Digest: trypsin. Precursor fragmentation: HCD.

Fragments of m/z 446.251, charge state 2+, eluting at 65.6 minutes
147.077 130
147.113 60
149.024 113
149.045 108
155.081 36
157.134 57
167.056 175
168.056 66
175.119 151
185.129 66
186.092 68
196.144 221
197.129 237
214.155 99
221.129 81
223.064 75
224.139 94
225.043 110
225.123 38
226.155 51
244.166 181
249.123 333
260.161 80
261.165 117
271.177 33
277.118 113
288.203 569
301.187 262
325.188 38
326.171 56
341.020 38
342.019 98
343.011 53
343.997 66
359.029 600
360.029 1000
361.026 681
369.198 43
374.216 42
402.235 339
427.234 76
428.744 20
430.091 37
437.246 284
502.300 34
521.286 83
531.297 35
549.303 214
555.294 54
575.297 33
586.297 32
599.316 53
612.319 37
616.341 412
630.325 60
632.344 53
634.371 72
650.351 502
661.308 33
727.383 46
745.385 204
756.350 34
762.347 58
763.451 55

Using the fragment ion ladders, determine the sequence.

Converting the precursor at m/z 446.251 (2+) to neutral mass gives 890.487 Da.

Start at 19.018 (water plus a proton) and follow the y series from the C-terminus:
y1 147.113: +128.095 = K
y2 244.166: +97.053 = P
y3 301.187: +57.021 = G
y4 402.235: +101.048 = T
y5 549.303: +147.068 = F
y6 650.351: +101.048 = T
Delta mass, final y ion to intact peptide (MH+): 241.14 = tentatively L/I + Q, order unknown

So far the sequence reads (241.14 Da)TFTGPK, with masses in place of the unread parts.

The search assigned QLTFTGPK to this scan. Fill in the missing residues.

Gap 241.14 -> QL (241.143)
Its calculated mass is 890.486 Da, and the precursor gives 890.487.

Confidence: almost certain, 99%
Peak labels: {"147.113": "y1", "244.166": "y2", "301.187": "y3", "402.235": "y4", "549.303": "y5", "650.351": "y6", "745.385": "b7", "226.155": "y2-18", "531.297": "y5-18", "632.344": "y6-18", "224.139": "b2-18", "225.123": "b2-17", "325.188": "b3-18", "326.171": "b3-17", "630.325": "b6-18", "727.383": "b7-18", "214.155": "a2", "437.246": "precursor-18^2"}